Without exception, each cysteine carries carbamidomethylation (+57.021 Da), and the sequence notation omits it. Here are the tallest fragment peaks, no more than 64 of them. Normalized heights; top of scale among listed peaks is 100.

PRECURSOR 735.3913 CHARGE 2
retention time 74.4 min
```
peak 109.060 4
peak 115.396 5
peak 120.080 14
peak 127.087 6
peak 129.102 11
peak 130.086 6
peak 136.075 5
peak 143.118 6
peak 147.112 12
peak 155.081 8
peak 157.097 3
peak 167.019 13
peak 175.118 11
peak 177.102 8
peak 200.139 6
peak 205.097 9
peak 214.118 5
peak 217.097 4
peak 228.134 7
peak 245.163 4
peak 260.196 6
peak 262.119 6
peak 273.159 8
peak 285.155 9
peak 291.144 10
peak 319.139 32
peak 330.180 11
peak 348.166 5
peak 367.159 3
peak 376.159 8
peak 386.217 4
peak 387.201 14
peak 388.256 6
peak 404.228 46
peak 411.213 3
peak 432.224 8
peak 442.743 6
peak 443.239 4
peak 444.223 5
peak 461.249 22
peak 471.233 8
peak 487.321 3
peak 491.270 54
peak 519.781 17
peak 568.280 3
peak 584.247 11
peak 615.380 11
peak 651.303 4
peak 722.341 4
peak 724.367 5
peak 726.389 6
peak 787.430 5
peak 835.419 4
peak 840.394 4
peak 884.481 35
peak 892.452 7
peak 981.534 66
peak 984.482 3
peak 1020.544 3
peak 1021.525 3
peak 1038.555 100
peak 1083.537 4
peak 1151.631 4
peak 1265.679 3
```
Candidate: GFGGIGPPGDQVQIK
Confidence: 99%
Modifications: none | Theoretical neutral mass: 1468.7674 Da | Precursor error: +0.4 ppm | Bond coverage: 12 of 14 | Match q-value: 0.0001 | Observed mass: 1468.768 Da
Fragment annotation:
  1038.555 y10
  981.534 y9
  491.270 y9++
  404.228 a5
  884.481 y8
  319.139 b4
  519.781 y10++
  120.080 imm. F
  147.112 y1
  129.102 y1-H2O
  615.380 y5
  291.144 a4
  285.155 int GGIG
  205.097 b2
  177.102 a2
  432.224 b5
  155.081 int GP
  471.233 b6-H2O
  228.134 int QV
  127.087 int GP-CO
  130.086 y1-NH3
  262.119 b3
  388.256 y3
  200.139 int QV-CO
  726.389 prec-H2O++
  260.196 y2
  442.743 y8++
  787.430 y7
  1151.631 y11
  568.280 b7-H2O
  487.321 y4
  367.159 int PPGD
  1265.679 y13
  1021.525 y10-NH3
  1020.544 y10-H2O

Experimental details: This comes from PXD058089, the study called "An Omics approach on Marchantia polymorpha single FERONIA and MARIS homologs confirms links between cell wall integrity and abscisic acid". Organism(s): Marchantia polymorpha. Recorded for this sample: run type: fraction series; material: thallus with rhizoids; pooled conditions: Tak-1, Tak-2, Mpfer-1, Mpmri-1; extract: strong cation exchange fractionation; fraction: SCX fraction 7. Protease for the digest: trypsin. Instrument and fragmentation method: Q Exactive Plus, HCD.